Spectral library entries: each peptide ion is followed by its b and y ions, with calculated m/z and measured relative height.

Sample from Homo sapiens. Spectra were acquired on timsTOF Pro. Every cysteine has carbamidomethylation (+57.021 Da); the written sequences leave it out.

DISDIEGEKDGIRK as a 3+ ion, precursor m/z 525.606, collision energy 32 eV
m/z 316.150: 33 = b3
m/z 473.319: 56 = y4
m/z 572.820: 100 = y10^2
m/z 588.346: 42 = y5
m/z 630.333: 62 = y11^2
m/z 673.849: 77 = y12^2
m/z 716.441: 25 = y6
m/z 902.505: 34 = y8
m/z 1031.548: 39 = y9
m/z 1144.632: 32 = y10

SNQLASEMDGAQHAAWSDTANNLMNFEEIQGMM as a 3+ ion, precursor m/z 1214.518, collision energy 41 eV
m/z 281.099: 68 = y2
m/z 443.225: 68 = b4
m/z 466.179: 63 = y4
m/z 514.262: 41 = b5
m/z 708.305: 62 = y6
m/z 756.331: 61 = b15^2
m/z 849.370: 72 = b16^2
m/z 950.400: 100 = b18^2
m/z 976.404: 52 = b9
m/z 984.417: 51 = y8
m/z 1000.924: 61 = b19^2
m/z 1033.426: 57 = b10
m/z 1036.442: 79 = b20^2
m/z 1093.464: 45 = b21^2
m/z 1098.459: 50 = y9
m/z 1229.500: 68 = y10
m/z 1272.547: 83 = b24^2
m/z 1305.065: 49 = y23^2
m/z 1329.569: 45 = b25^2
m/z 1403.103: 57 = b26^2
m/z 1511.654: 44 = b15
m/z 1532.146: 47 = b28^2
m/z 1652.717: 81 = b30^2
m/z 1681.228: 45 = b31^2

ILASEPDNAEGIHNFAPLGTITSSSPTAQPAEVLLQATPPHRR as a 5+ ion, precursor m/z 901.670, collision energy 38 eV
m/z 514.287: 58 = b5
m/z 792.952: 79 = y14^2
m/z 840.405: 55 = b16^2
m/z 840.410: 64 = b8
m/z 856.981: 50 = y15^2
m/z 892.500: 100 = y16^2
m/z 945.473: 61 = b18^2
m/z 973.984: 90 = b19^2
m/z 991.550: 80 = y18^2
m/z 1035.066: 91 = y19^2
m/z 1078.582: 50 = y20^2
m/z 1081.050: 45 = b21^2
m/z 1122.098: 70 = y21^2
m/z 1172.622: 47 = y22^2
m/z 1229.164: 44 = y23^2
m/z 1287.764: 47 = y11

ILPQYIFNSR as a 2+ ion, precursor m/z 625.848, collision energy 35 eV
m/z 376.194: 100 = y3
m/z 523.262: 56 = y4
m/z 636.346: 66 = y5
m/z 799.410: 45 = y6
m/z 927.468: 59 = y7
m/z 1024.521: 37 = y8

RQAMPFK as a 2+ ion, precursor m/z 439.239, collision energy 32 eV
m/z 294.181: 73 = y2
m/z 356.204: 63 = b3
m/z 391.234: 19 = y3
m/z 487.245: 100 = b4
m/z 584.297: 49 = b5
m/z 593.312: 46 = y5
m/z 731.366: 51 = b6

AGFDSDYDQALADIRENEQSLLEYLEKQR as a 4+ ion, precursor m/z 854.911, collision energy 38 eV
m/z 391.161: 47 = b4
m/z 478.193: 45 = b5
m/z 483.256: 71 = y7^2
m/z 539.798: 62 = y8^2
m/z 593.220: 34 = b6
m/z 596.340: 44 = y9^2
m/z 639.856: 66 = y10^2
m/z 673.399: 53 = y5
m/z 756.284: 49 = b7
m/z 836.462: 34 = y6
m/z 871.310: 44 = b8
m/z 884.395: 69 = b16^2
m/z 965.505: 32 = y7
m/z 1005.937: 100 = b18^2
m/z 1024.542: 23 = y16^2
m/z 1069.967: 67 = b19^2
m/z 1070.406: 47 = b10
m/z 1082.056: 32 = y17^2
m/z 1117.574: 82 = y18^2
m/z 1174.116: 55 = y19^2
m/z 1209.635: 55 = y20^2

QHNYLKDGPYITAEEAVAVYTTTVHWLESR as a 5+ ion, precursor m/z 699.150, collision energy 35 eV
m/z 504.278: 48 = y4
m/z 514.270: 78 = y8^2
m/z 543.231: 34 = b4
m/z 564.793: 66 = y9^2
m/z 608.791: 67 = b10^2
m/z 615.317: 40 = y10^2
m/z 656.315: 41 = b5
m/z 690.357: 50 = y5
m/z 696.849: 100 = y11^2
m/z 715.857: 46 = b12^2
m/z 746.383: 31 = y12^2
m/z 781.902: 79 = y13^2
m/z 815.897: 87 = b14^2
m/z 827.416: 44 = y6
m/z 831.436: 64 = y14^2
m/z 880.418: 62 = b15^2
m/z 926.484: 25 = y7
m/z 956.458: 34 = b8
m/z 965.471: 81 = b17^2
m/z 995.997: 58 = y17^2
m/z 1027.532: 32 = y8
m/z 1128.580: 35 = y9
m/z 1283.627: 32 = b23^2

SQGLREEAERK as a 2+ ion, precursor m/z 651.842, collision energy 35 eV
m/z 216.098: 89 = b2
m/z 273.119: 58 = b3
m/z 386.203: 47 = b4
m/z 432.257: 26 = y3
m/z 632.336: 36 = y5
m/z 671.347: 55 = b6
m/z 800.390: 100 = b7
m/z 917.480: 50 = y7
m/z 1030.564: 49 = y8
m/z 1087.585: 20 = y9

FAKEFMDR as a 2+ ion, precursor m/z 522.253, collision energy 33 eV
m/z 421.186: 21 = y3
m/z 568.255: 100 = y4
m/z 697.297: 56 = y5
m/z 825.392: 65 = y6
m/z 896.429: 85 = y7

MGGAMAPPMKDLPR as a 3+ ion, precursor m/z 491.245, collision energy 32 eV
m/z 272.172: 77 = y2
m/z 317.128: 26 = b4
m/z 385.256: 44 = y3
m/z 428.739: 7 = y7^2
m/z 477.266: 100 = y8^2
m/z 500.283: 42 = y4
m/z 512.784: 61 = y9^2
m/z 628.378: 33 = y5
m/z 759.418: 43 = y6
m/z 856.471: 66 = y7
m/z 953.524: 72 = y8
m/z 1024.561: 39 = y9

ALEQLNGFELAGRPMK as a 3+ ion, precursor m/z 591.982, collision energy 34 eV
m/z 375.206: 38 = y3
m/z 386.729: 44 = y7^2
m/z 442.230: 19 = b4
m/z 531.307: 31 = y4
m/z 553.295: 72 = y10^2
m/z 588.329: 88 = y5
m/z 610.316: 100 = y11^2
m/z 659.366: 81 = y6
m/z 666.858: 67 = y12^2
m/z 730.888: 58 = y13^2
m/z 772.450: 65 = y7
m/z 795.409: 98 = y14^2
m/z 901.492: 49 = y8
m/z 1105.582: 47 = y10